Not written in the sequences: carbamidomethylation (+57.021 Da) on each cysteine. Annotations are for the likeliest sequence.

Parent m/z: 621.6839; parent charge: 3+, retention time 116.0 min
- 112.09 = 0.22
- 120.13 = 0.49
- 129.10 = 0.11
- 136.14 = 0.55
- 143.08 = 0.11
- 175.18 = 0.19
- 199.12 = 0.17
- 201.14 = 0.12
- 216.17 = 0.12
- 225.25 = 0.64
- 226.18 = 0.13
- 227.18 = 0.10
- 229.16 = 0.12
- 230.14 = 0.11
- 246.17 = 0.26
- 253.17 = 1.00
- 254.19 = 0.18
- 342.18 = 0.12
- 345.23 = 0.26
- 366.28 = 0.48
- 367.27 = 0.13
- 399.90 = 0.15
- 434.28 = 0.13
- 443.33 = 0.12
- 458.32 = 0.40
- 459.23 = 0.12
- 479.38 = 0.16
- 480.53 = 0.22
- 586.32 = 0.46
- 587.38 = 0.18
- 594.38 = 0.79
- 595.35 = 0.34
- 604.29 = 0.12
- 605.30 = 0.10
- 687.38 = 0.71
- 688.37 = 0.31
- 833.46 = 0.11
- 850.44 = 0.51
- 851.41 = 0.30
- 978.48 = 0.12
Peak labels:
ion	m/z
y1 +R	175.18
y2 +A	246.17
y3 +V	345.23
y4 +L	458.32
y5 +Q	586.32
y6 +T	687.38
y7 +Y	850.44
y8 +Q	978.48
b2 +[Delta:H(2)C(2)]-IL	253.17
b3 +I	366.28
b4 +L	479.38
b5 +D	594.38
b7(2+) +FG	399.90
b8(2+) +S	443.33
y2-NH3	229.16
y7-NH3	833.46
b8-H2O(2+)	434.28
a1	112.09
a2	225.25
imm. F	120.13
imm. Y	136.14
b3 iso1	367.27
y4 iso1	459.23
y5 iso1	587.38
b5 iso1	595.35
y6 iso1	688.37
y7 iso1	851.41
Possible identities:
1) [Delta:H(2)C(2)]-ILILDFGSQYTQLVAR	probable
Precursor error: -0.2 ppm
Matched intensity: 84%
Backbone bonds with an ion: 13 of 15
Precursor neutral mass: 1862.030 Da

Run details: Recorded for this sample: organism: Salmonella enterica serovar Typhimurium; material: cells; medium: M9CA medium with glucose. The proteins underwent trypsin digestion. Spectra from Orbitrap Fusion Lumos. Fragments were measured at unit resolution, so match them within 0.5 m/z.